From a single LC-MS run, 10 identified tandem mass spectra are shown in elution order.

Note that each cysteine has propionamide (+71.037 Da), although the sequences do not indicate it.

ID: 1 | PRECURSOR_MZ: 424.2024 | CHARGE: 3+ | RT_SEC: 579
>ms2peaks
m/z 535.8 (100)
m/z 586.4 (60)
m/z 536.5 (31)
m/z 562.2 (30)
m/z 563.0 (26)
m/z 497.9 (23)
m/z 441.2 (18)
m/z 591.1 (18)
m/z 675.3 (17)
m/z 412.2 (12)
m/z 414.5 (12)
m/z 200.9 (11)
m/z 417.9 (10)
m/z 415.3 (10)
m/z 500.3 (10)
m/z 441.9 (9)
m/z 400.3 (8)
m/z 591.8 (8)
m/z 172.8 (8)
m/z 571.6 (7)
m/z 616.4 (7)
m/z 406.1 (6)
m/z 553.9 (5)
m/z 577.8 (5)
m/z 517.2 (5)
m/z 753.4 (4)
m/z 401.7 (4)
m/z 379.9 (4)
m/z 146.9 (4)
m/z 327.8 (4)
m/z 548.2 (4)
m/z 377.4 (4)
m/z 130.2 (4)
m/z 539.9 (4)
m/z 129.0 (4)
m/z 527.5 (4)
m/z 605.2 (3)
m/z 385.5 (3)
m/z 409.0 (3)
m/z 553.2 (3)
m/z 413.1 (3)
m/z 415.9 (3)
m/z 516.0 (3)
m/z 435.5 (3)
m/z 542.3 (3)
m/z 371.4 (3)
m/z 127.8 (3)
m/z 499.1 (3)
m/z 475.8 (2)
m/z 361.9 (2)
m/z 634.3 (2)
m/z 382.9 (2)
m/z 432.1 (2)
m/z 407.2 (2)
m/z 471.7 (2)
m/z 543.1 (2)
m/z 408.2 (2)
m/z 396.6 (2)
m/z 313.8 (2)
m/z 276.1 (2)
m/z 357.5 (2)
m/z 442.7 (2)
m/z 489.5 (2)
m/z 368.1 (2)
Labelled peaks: 414.5: y6++, 500.3: y8++ or y4-NH3+, 517.2: y4+, 535.8: y9++, 562.2: b6-H2O+, 586.4: y10++
Possible sequences:
1) VTAGNHCDNLR, probability 99%
Matched intensity: 38%
Residues the ladder does not order: A3-N5, H6-C7, D8-R11

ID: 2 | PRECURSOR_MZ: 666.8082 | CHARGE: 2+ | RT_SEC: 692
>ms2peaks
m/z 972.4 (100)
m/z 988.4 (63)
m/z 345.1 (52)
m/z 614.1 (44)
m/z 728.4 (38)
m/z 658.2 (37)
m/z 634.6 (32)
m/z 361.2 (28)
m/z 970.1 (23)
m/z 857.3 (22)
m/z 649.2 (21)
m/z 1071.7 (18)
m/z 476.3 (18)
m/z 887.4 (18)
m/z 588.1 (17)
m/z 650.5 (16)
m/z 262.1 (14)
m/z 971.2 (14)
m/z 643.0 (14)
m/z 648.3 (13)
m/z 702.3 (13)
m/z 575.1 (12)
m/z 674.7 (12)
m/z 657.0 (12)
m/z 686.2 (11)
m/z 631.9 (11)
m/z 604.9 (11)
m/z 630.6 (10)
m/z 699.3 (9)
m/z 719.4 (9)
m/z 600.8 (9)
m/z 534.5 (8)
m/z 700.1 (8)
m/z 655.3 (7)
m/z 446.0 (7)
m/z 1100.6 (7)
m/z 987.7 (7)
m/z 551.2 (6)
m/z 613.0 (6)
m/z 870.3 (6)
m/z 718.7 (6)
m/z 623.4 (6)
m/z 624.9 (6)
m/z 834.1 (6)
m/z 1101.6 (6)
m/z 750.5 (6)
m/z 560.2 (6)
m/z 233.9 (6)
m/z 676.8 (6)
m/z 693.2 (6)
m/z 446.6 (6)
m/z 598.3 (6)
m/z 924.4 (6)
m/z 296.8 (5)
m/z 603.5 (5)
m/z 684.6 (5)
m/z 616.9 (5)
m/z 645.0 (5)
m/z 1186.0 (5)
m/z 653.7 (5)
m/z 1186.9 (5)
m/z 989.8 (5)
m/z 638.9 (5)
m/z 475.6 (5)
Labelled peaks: 262.1: b2+, 345.1: y3+, 361.2: b3+, 476.3: b4+, 588.1: b5-NH3+, 614.1: y6+, 658.2: prec-H2O++, 702.3: b6-NH3+, 719.4: b6+, 728.4: y7+, 857.3: y8+, 870.3: b8-NH3+, 887.4: b8+, 972.4: y9+, 988.4: b9+, 1071.7: y10+
Possible sequences:
1) M[+15.9949]NVDENPATPTK, probability 99%
Matched intensity: 54%
Source protein: Thioredoxin (trxA, A0ABQ0E867)
Residues the ladder does not order: M1-N2, P7-A8, P10-K12

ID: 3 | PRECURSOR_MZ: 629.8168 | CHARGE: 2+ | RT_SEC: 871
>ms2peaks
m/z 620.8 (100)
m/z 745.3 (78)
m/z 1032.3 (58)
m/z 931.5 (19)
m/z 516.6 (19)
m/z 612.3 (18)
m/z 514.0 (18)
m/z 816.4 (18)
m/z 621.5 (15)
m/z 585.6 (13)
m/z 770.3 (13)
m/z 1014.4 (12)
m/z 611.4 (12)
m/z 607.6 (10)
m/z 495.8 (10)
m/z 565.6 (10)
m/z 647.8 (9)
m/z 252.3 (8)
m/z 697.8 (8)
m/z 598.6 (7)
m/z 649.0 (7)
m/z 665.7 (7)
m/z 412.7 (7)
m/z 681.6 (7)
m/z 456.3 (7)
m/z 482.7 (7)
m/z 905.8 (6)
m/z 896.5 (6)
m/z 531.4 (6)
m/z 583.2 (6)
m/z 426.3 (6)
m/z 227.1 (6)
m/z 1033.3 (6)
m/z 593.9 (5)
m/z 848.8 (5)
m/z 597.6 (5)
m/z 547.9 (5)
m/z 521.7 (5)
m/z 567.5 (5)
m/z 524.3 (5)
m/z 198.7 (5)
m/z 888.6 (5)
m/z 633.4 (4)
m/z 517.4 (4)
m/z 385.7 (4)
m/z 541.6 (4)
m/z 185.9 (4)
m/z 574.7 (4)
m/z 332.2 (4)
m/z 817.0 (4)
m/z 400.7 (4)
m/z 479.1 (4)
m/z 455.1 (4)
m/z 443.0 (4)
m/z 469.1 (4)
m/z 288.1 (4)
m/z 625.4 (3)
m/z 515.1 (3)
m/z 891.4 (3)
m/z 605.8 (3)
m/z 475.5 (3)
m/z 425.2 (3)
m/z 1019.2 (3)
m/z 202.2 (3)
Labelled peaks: 227.1: b2+, 332.2: y3+, 425.2: b4-H2O+, 514.0: b5+, 515.1: b5+ 13C, 516.6: y10++, 611.4: b6+, 620.8: prec-H2O++, 745.3: y7+, 816.4: y8+, 931.5: y9+, 1014.4: y10-H2O+, 1032.3: y10+, 1033.3: y10+ 13C
Possible sequences:
1) IITDAPSDNQGK, probability 99%
Matched intensity: 53%
Source protein: OsmC family protein (Defa_06160, A0ABQ0E5W6)
Residues the ladder does not order: S7-N9, Q10-K12

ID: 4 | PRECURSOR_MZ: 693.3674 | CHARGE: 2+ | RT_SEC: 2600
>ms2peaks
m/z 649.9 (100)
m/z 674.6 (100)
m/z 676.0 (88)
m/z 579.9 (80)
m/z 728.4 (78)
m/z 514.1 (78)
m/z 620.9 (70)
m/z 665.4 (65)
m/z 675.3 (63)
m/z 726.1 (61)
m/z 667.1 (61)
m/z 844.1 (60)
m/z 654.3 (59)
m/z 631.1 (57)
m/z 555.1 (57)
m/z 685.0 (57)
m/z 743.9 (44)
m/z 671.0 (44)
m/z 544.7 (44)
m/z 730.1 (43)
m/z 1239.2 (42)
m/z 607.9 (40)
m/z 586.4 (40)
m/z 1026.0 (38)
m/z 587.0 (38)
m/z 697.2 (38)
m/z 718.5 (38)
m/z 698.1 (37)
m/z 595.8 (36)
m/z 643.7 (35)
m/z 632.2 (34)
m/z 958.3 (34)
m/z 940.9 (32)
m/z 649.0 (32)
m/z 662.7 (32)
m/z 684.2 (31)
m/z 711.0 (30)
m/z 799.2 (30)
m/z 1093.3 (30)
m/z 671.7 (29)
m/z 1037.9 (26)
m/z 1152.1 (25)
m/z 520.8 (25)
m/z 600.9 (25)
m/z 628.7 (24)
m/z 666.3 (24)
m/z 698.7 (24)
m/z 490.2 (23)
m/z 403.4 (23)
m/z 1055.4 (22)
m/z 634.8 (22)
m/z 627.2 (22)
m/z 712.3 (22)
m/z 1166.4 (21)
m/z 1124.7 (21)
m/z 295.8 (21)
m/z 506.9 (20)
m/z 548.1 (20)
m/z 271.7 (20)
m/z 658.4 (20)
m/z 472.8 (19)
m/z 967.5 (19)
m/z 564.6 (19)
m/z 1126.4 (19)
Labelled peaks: 627.2: y7-NH3+, 684.2: prec-H2O++, 799.2: b8+, 1055.4: b11+, 1126.4: b12+
Possible sequences:
1) LIDEAAEGGAQAIK, probability 90%
Matched intensity: 5%
Source protein: N-acetylneuraminate synthase family protein (Defa_03050, A0ABQ0E528)
Residues the ladder does not order: L1-G8, G9-Q11, I13-K14

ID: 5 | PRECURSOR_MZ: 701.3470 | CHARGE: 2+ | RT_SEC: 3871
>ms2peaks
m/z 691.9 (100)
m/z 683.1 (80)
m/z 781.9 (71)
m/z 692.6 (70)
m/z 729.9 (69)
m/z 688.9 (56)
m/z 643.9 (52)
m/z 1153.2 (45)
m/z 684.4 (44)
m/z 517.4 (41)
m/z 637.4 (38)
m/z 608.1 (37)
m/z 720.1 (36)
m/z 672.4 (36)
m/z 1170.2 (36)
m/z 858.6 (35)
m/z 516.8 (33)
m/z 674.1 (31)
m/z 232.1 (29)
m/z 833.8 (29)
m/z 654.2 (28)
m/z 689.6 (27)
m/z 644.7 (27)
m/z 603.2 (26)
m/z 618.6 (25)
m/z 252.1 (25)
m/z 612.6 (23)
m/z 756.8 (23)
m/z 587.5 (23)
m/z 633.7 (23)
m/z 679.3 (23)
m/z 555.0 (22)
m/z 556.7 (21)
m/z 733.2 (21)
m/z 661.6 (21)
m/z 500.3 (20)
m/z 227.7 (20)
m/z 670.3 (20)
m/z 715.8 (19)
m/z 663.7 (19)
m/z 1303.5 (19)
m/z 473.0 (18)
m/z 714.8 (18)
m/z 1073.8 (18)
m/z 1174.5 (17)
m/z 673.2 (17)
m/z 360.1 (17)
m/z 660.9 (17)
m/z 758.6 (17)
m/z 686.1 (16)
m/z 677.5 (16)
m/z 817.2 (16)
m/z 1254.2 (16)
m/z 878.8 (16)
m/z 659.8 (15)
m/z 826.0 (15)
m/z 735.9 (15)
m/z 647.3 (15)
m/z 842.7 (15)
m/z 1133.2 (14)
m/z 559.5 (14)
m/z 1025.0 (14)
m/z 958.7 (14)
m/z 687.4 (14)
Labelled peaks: 227.7: b2+, 232.1: y2+, 643.9: b6+ or y12++, 691.9: prec-H2O++, 1170.2: b11+, 1174.5: y11+
Possible sequences:
1) NLTDAEAQDLVGR, probability 99%
Matched intensity: 14%
Source protein: Catalase (Defa_08420, A0ABQ0E6I3)
Residues the ladder does not order: N1-L2, T3-V11, G12-R13

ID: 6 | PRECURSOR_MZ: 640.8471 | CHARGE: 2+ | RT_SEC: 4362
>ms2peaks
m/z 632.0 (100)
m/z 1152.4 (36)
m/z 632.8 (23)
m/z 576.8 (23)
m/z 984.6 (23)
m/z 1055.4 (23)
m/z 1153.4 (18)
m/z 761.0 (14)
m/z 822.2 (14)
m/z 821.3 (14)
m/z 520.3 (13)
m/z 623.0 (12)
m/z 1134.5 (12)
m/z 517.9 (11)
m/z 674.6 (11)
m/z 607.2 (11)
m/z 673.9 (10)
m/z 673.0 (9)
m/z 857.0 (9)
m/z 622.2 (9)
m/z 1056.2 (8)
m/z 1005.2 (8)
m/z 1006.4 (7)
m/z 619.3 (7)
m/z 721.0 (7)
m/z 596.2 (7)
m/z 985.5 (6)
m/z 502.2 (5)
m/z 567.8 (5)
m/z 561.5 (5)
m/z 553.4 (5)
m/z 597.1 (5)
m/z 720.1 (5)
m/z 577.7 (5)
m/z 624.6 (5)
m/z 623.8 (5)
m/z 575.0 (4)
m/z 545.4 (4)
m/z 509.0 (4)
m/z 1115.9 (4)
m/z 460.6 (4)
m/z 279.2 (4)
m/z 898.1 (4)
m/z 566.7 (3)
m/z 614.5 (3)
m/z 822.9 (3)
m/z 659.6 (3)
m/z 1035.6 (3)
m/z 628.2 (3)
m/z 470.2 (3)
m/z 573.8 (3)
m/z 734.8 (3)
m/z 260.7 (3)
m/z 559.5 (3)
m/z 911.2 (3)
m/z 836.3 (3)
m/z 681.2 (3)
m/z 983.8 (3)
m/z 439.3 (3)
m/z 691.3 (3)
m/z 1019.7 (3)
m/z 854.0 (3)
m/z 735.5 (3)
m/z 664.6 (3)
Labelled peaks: 279.2: b3-H2O+, 502.2: y4-H2O+, 520.3: y4+, 576.8: y10++, 607.2: y5+, 632.0: prec-H2O++, 821.3: y7+, 984.6: y8+, 985.5: y8+ 13C, 1055.4: y9+, 1056.2: y9+ 13C, 1134.5: b10+, 1152.4: y10+, 1153.4: y10+ 13C
Possible sequences:
1) KPAYTLSPFEK, probability 99%
Matched intensity: 51%
Source protein: Lipoprotein (Defa_13160, A0ABQ0E7Z2)
Residues the ladder does not order: T5-L6, P8-E10

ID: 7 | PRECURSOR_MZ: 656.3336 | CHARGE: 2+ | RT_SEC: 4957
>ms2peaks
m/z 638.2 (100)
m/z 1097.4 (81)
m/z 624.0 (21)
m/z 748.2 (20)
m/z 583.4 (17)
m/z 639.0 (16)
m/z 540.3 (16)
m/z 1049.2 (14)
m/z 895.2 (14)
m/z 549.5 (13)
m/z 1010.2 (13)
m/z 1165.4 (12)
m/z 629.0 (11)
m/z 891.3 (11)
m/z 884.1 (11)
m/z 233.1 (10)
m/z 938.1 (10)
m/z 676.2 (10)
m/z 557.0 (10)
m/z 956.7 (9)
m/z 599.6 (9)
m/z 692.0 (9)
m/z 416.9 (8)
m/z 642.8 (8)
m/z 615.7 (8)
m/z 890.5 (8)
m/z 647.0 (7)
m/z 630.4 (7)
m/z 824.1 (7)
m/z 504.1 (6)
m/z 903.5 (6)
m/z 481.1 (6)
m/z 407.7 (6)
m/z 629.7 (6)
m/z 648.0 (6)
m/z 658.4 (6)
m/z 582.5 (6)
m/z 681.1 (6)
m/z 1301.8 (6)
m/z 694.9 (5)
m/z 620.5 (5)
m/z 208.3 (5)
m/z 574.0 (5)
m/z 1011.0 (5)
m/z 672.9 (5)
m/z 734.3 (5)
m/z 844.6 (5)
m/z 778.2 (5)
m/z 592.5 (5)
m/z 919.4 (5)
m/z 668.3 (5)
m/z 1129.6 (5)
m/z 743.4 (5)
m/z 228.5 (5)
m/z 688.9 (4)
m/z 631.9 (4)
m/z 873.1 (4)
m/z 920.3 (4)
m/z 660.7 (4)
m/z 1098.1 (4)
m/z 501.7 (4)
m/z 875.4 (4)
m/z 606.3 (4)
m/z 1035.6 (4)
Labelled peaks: 416.9: b4+, 599.6: y10++, 748.2: y6+, 824.1: b7+, 895.2: y7+, 938.1: b8+, 1010.2: y8+, 1011.0: y8+ 13C, 1097.4: y9+, 1165.4: b10+
Possible sequences:
1) LTSDFM[+15.9949]LNNLK, probability 99%
Matched intensity: 27%
Source protein: Branched-chain amino acid ABC transporter substrate-binding protein (Defa_08580, A0ABQ0E7C3)
Residues the ladder does not order: M6-L7, N9-L10

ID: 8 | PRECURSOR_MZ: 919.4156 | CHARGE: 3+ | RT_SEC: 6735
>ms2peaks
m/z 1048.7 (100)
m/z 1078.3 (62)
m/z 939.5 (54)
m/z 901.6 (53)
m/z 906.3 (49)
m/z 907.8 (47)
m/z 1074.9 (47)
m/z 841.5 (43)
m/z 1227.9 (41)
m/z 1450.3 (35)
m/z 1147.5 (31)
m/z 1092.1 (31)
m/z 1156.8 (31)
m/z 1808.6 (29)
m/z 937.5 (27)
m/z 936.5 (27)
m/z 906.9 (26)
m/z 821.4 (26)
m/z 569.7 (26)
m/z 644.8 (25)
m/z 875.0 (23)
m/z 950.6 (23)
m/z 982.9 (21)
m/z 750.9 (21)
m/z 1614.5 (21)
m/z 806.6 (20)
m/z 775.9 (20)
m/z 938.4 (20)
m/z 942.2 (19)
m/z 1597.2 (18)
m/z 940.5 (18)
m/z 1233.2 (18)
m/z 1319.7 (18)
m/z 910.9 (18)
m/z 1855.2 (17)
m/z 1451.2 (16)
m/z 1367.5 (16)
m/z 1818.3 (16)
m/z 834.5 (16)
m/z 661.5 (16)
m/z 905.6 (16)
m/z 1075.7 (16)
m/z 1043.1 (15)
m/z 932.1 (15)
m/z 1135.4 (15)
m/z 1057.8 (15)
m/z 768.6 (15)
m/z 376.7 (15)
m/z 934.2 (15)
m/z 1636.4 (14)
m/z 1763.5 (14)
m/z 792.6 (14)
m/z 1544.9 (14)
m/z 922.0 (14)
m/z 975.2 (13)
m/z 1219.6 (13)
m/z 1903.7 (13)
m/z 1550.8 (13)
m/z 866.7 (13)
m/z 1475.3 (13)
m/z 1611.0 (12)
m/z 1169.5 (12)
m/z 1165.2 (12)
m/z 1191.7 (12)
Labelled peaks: 569.7: y10++, 644.8: y12-H2O++, 792.6: y14++, 841.5: y15++, 906.3: y8+, 982.9: b18++, 1048.7: b19++, 1092.1: b20++, 1147.5: b21-H2O++, 1156.8: b21++, 1227.9: b23++
Possible sequences:
1) AAEGFLHTTFPYDPAMTNMSEAAQR, probability 90%
Matched intensity: 27%
Source protein: ABC transporter substrate-binding protein (Defa_13500, A0ABQ0E841)
Residues the ladder does not order: A1-F10, Y12-A15, M16-T17, Q24-R25

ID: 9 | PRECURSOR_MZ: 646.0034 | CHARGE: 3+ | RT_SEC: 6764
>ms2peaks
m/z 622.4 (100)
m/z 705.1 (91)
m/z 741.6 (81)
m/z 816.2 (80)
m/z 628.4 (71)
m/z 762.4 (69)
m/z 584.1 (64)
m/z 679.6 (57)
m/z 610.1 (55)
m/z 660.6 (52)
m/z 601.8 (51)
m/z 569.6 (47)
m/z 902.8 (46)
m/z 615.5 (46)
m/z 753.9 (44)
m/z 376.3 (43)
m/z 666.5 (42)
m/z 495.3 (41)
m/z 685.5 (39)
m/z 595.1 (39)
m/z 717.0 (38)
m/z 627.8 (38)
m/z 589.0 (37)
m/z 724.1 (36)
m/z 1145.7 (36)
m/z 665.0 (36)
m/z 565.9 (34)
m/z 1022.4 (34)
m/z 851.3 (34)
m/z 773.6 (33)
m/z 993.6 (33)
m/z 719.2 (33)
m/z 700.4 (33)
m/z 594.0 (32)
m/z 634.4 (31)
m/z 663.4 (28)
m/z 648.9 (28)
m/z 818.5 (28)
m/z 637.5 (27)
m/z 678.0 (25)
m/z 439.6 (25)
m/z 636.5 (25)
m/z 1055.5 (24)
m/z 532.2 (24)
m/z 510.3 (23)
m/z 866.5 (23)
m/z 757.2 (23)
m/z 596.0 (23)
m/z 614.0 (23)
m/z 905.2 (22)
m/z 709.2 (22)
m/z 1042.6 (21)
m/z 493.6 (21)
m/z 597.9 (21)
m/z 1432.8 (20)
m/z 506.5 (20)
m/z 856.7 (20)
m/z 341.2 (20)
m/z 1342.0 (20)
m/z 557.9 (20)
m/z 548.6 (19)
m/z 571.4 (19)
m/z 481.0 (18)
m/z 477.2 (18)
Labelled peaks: 376.3: y4+, 477.2: b9-H2O++, 584.1: y16+++, 622.4: y17+++, 717.0: b13++, 753.9: y14++, 757.2: b7+, 818.5: y8+, 866.5: y16-H2O++, 1432.8: b13+
Possible sequences:
1) ADDKDIVVDFLNSKAASK, probability 90%
Matched intensity: 17%
Source protein: Dissimilatory sulfite reductase D family protein (Defa_28110, A0ABQ0EBZ1)
Residues the ladder does not order: D3-K4, D5-V7, V8-F10, L11-S13, A15-K18

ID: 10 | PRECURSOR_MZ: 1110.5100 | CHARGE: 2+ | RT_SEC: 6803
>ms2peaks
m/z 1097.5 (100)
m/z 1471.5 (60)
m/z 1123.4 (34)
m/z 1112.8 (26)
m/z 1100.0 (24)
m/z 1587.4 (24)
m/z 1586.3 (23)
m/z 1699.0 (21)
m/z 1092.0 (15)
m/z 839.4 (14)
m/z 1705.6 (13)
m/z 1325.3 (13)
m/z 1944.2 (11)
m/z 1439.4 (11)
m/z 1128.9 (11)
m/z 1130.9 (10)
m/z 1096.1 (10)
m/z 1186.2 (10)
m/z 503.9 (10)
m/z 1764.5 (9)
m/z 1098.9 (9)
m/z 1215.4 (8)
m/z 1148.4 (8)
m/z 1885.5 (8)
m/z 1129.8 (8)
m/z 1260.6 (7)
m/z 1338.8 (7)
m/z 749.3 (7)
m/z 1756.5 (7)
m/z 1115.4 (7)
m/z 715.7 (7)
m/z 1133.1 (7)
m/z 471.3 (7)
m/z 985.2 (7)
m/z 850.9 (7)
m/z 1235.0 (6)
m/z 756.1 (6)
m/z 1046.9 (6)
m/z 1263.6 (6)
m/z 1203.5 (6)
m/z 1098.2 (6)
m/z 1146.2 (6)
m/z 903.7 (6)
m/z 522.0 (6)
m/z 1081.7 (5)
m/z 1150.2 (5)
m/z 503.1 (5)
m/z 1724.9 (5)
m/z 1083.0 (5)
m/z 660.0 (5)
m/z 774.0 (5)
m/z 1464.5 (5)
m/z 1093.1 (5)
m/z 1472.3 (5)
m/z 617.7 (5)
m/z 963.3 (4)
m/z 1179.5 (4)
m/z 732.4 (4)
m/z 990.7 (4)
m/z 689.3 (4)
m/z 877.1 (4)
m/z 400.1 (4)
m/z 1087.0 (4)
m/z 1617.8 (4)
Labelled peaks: 503.1: b5-H2O+, 503.9: b5-NH3+ or y4-H2O+, 522.0: y4+, 749.3: b7+, 756.1: y6+, 1097.5: y9+, 1123.4: b10+, 1203.5: b11-NH3+, 1260.6: y10+, 1464.5: b13+, 1471.5: y12+, 1756.5: y15+
Possible sequences:
1) SYVNGIDPNYPPFAYMDEK, probability 90%
Matched intensity: 36%
Source protein: ABC transporter substrate-binding protein (Defa_04420, A0ABQ0E5D5)
Residues the ladder does not order: S1-N4, G5-D7, P8-N9, P11-F13, A14-Y15, M16-K19

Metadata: This one is from Desulfovibrio falkowii. Tests whether Desulfovibrio desulfuricans strain G11 fixes CO2 through the reductive glycine pathway. Label-free proteomes of cells grown autotrophically (H2/CO2/sulphate) were compared with cells grown heterotrophically with added acetate (acetate/H2/CO2/sulphate), in biological replicates; only two heterotrophic runs are in this set. Recorded for this sample: strain: G11 (DSM 7057); material: cells; medium: heterotrophic (acetate/H2/CO2/sulphate); time: late exponential phase. Proteins were proteolysed with trypsin. Fragmentation by CID; spectra measured on LTQ Orbitrap. Fragment tolerance: 0.5 m/z.